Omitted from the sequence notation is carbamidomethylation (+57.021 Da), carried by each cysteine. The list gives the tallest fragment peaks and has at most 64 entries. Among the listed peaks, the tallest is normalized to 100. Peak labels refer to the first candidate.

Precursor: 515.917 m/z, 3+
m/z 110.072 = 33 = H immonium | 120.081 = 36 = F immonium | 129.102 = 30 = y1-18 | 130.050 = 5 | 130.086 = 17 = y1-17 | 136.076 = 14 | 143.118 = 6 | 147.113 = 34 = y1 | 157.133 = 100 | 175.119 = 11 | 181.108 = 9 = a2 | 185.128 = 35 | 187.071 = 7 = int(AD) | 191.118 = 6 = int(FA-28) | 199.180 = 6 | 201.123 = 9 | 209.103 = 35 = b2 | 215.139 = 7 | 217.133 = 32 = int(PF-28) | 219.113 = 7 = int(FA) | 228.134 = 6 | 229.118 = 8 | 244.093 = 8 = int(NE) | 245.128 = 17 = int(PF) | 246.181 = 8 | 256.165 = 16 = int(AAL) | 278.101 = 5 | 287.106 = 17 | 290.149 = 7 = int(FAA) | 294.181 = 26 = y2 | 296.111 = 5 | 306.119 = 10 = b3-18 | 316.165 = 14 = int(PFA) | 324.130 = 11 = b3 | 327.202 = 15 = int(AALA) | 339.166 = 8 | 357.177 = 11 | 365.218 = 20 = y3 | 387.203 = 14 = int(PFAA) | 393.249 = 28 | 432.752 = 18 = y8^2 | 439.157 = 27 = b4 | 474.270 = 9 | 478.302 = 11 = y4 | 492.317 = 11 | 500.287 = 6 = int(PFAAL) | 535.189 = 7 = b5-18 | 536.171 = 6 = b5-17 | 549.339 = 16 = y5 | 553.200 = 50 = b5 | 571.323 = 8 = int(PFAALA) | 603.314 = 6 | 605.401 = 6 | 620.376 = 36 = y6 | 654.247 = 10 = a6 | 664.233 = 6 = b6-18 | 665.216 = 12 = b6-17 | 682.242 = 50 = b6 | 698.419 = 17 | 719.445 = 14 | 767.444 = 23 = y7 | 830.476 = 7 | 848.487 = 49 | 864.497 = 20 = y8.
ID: HADDNEPFAALAFK (prob. 99%)
Modified residues: none; Molecular formula: C70H100N18O22; Calculated mass: 1544.7260 Da; Intensity explained: 64%; Cleavages seen: 12 of 13; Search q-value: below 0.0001; Stretches of unproven order: H1-A2
Apparently also in the isolation window: AIENLVFVK (2+), giving 185.128 = b2, 246.181 = y2, 393.249 = y3, 492.317 = y4, 605.401 = y5, 719.445 = y6, 848.487 = y7

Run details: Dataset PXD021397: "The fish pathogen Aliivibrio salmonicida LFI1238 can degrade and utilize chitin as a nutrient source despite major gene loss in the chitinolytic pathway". The sample analysed here came from Aliivibrio salmonicida LFI1238. The sample: strain: LFI1238; medium: minimal medium with 1% beta-chitin as sole carbon source; time: mid-exponential phase. Protease used: trypsin. Peptides were fragmented with HCD and the spectra were recorded on Q Exactive.